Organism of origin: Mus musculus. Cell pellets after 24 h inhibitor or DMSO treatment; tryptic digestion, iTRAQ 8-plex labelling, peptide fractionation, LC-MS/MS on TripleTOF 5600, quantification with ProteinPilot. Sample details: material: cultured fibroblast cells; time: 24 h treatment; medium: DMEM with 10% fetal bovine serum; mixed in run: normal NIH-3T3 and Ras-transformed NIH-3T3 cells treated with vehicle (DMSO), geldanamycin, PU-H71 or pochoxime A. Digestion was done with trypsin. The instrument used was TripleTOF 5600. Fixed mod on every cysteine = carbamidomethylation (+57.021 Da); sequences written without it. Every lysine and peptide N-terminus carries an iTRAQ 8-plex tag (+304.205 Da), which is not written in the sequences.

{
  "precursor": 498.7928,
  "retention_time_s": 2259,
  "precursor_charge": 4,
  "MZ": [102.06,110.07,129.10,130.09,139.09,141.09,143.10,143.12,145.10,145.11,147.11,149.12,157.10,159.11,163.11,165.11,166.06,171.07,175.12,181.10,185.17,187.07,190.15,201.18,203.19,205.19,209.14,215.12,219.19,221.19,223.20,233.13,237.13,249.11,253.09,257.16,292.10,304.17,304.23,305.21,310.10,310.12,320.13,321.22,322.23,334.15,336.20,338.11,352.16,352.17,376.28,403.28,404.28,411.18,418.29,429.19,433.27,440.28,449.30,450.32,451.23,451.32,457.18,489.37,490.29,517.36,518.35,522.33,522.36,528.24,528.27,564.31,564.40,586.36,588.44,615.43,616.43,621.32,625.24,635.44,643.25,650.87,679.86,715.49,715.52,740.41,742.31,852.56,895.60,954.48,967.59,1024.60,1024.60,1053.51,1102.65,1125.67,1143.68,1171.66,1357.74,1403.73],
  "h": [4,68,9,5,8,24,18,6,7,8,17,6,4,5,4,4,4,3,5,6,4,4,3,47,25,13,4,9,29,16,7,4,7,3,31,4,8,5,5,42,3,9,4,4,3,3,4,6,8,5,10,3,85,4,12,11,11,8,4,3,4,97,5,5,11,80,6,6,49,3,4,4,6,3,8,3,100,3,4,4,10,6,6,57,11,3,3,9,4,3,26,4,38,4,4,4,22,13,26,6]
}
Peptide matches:
1. VLVVHDGFEGLAK (prob. 99%)
Modified residues: only the fixed ones; Molecular formula: C78[13C]14H150N22[15N]2O24; Calculated monoisotopic mass: 1991.1665 Da; Taxon: Mus musculus; Order not shown by the fragments: none
Identified fragments:
- Imm-H, 110.07
- internal-EG, 187.07
- internal-VH-CO, 209.14
- internal-VH, 237.13
- internal-HD, 253.09
- intact tag, 305.21
- internal-VVH, 336.20
- internal-VHD, 352.16
- a1, 376.28
- b1, 404.28
- y1, 451.32
- a2, 489.37
- b2, 517.36
- y2, 522.36
- a3, 588.44
- b3, 616.43
- y3, 635.44
- b9++, 650.87
- y10-H2O++, 679.86
- b4, 715.49
- b5, 852.56
- b6, 967.59
- b7, 1024.60
- a8, 1143.68
- b8, 1171.66
- b10, 1357.74